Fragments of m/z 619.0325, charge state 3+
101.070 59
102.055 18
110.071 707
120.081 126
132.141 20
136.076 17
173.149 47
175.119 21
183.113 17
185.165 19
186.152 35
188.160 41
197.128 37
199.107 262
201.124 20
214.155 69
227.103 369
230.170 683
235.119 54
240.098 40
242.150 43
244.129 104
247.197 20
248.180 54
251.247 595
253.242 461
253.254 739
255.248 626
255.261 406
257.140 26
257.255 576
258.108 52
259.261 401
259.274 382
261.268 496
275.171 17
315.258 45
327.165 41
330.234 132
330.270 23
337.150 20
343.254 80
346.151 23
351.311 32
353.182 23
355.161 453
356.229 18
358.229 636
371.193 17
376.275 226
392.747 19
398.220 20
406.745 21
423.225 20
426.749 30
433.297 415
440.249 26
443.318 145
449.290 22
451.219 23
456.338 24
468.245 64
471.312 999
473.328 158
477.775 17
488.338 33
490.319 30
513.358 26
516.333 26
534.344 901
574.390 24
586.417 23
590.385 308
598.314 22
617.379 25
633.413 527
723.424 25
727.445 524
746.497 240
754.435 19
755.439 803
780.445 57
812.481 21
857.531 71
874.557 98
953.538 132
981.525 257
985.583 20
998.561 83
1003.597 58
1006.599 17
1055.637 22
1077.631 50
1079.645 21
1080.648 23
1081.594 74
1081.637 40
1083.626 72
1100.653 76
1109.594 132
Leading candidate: [TMT6plex]-QLFHPEQLVTGK[TMT6plex]
Reliability: very strong
Alternatives: nothing close
Modifications: a TMT 6/10/11-plex tag on the N-terminus and a TMT 6/10/11-plex tag on K12
Calculated monoisotopic mass: 1854.0769 Da
Intensity explained: 61%
Neutral mass: 1854.076 Da
Annotation:
376.275,y1 +K[TMT6plex]
433.297,y2 +G
534.344,y3 +T
633.413,y4 +V
746.497,y5 +L
874.557,y6 +Q
1003.597,y7 +E
1100.653,y8 +P
358.229,b1 +[TMT6plex]-Q
471.312,b2 +L
755.439,b4 +FH
426.749,b5++ +P
981.525,b6 +E
1109.594,b7 +Q
516.333,y3-H2O
857.531,y6-NH3
985.583,y7-H2O
1083.626,y8-NH3
330.234,a1
443.318,a2
590.385,a3
727.445,a4
953.538,a6
1081.594,a7
183.113,internal VT-H2O
199.107,internal PE-CO
201.124,internal VT
214.155,internal QL-CO
227.103,internal PE
235.119,internal HP
240.098,internal EQ-H2O
242.150,internal QL
258.108,internal EQ
337.150,internal PEQ-H2O
353.182,internal EQL-H2O
355.161,internal PEQ
371.193,internal EQL
398.220,internal LFH
468.245,internal PEQL
101.070,imm Q
102.055,imm E
110.071,imm H
120.081,imm F
230.170,whole tag

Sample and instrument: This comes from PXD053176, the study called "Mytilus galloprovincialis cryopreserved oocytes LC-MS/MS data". Sample source (organism): Mytilus galloprovincialis. For digestion, trypsin was used. The mass spectrometer used for acquisition was LTQ Orbitrap Elite.